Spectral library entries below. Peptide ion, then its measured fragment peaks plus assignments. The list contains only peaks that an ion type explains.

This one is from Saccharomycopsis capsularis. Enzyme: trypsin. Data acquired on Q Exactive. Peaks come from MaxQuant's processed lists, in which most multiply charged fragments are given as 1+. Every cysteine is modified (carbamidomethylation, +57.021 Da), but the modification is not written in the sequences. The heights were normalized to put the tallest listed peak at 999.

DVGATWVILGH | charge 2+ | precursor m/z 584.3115
101.071 17 (internal GA-CO), 110.072 151 (immonium H), 129.066 25 (internal GA), 129.102 71 (internal VG-CO), 143.118 49 (internal LG-CO), 156.077 244 (y(1)), 157.097 33 (internal VG), 159.092 106 (immonium W),
171.113 32 (internal LG), 173.092 18 (internal AT), 185.165 62 (internal VI-CO), 187.108 999 (a(2)), 195.088 38 (y(2)-H2O), 213.098 255 (y(2)), 213.159 15 (internal VI), 215.102 217 (b(2)),
230.113 42 (internal GAT), 258.159 16 (internal WV-CO), 260.139 25 (internal TW-CO), 272.124 234 (b(3)), 286.156 50 (internal WV), 288.135 56 (internal TW), 326.183 196 (y(3)), 343.163 33 (b(4)),
387.201 68 (internal TWV), 399.239 24 (internal WVI), 439.266 126 (y(4)), 444.211 15 (b(5)), 500.287 21 (internal TWVI), 538.334 92 (y(5)), 724.416 49 (y(6)), 825.458 40 (y(7)),
953.513 46 (y(9))
Certainty: secure, 99%

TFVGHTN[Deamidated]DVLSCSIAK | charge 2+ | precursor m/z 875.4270
110.071 494 (immonium H), 120.081 289 (immonium F), 129.102 523 (y(1)-H2O), 130.086 251 (y(1)-NH3), 133.043 46 (immonium C(cam)), 147.112 408 (y(1)), 167.092 131 (internal GH-CO), 195.086 367 (internal GH),
200.139 132 (y(2)-H2O), 201.122 162 (y(2)-NH3), 218.148 688 (y(2)), 221.127 859 (a(2)), 239.113 131 (internal HT), 248.070 53 (internal SC), 249.122 589 (b(2)), 294.155 122 (internal VGH),
296.132 162 (internal GHT), 331.232 101 (y(3)), 418.263 107 (y(4)), 514.274 197 (a(5)), 542.263 243 (b(5)), 578.286 145 (y(5)), 586.778 47 (b(11)++), 643.309 336 (b(6)),
664.318 168 (y(12)-H2O++), 665.317 316 (y(6)), 701.824 110 (y(13)++), 751.362 201 (y(14)++), 778.415 95 (y(7)), 866.412 153 (precursor-H2O++), 866.922 300 (precursor-NH3++), 873.375 82 (b(8)),
877.470 128 (y(8)), 954.430 55 (b(9)-H2O), 972.449 118 (b(9)), 992.496 125 (y(9)), 1085.523 109 (b(10)), 1107.514 244 (y(10)), 1208.573 473 (y(11)), 1345.629 402 (y(12)),
1384.642 232 (y(13)-H2O), 1483.705 115 (y(14)-H2O), 1749.840 999 (precursor)
Certainty: secure, 99%